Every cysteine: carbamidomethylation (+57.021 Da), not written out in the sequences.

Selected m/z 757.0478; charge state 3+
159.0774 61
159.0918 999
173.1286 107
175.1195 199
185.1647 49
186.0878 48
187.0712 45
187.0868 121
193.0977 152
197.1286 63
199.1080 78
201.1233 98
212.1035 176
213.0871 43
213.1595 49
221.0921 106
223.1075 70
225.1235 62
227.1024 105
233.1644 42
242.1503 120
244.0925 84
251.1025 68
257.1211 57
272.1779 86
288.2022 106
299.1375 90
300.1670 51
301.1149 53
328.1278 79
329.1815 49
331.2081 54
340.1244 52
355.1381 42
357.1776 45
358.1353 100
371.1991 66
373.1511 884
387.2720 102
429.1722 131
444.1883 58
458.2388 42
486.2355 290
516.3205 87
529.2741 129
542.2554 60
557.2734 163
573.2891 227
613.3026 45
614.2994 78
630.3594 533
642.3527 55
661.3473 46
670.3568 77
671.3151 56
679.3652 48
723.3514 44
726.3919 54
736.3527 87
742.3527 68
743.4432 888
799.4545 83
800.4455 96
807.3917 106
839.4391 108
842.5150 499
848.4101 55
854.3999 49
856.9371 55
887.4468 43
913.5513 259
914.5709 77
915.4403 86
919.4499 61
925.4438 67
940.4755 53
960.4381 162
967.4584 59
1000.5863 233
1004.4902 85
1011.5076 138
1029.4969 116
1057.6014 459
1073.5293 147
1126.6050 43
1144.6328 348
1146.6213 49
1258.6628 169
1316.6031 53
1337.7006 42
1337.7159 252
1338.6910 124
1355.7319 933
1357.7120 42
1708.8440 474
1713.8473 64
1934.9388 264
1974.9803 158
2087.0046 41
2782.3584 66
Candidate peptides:
1) DAWIAGGAGDPNSGSAVLNEVIR (99%)
PTMs: none
Chemical formula: C97H153N29O34
Calculated mass: 2268.1135 Da
Error: +3.6 ppm
Matched intensity: 62%
Protein: Uncharacterized protein (SMACR_02840, A0A8S8ZV32)
Protein positions: 410-432
Protein's organism: Sordaria macrospora
Observed mass: 2268.122 Da
Order taken from the database: D1-A2, G9-D10
Peak assignments:
159.0774	a2
159.0918	Imm-W
175.1195	y1
185.1647	internal VL-CO
186.0878	internal AGG
187.0712	b2
212.1035	internal PN
213.0871	internal DP
213.1595	internal VL
242.1503	internal IAG
244.0925	internal NE
288.2022	y2
299.1375	internal PNS
301.1149	internal GAGD
355.1381	b3-H2O
357.1776	internal LNE
373.1511	b3
387.2720	y3
458.2388	a4
486.2355	b4
516.3205	y4
557.2734	b5
614.2994	b6
630.3594	y5
671.3151	b7
742.3527	b8
743.4432	y6
842.5150	y7
848.4101	y18-NH3++
856.9371	y18++
913.5513	y8
940.4755	y20-NH3++
1000.5863	y9
1057.6014	y10
1144.6328	y11
1258.6628	y12
1337.7159	y13-H2O
1338.6910	y13-NH3
1355.7319	y13

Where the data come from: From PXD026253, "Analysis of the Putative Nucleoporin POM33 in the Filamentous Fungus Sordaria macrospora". The sample was sourced from Sordaria macrospora. Experimental condition: material: mycelium; medium: biomalt maize medium (BMM), liquid; time: 3 days growth; extract: anti-TagRFP-T pulldown, in-gel tryptic digest. Proteins were subjected to digestion with trypsin. Data acquired on Q Exactive HF. Charge deconvolution was applied to those fragments whose charge was readable.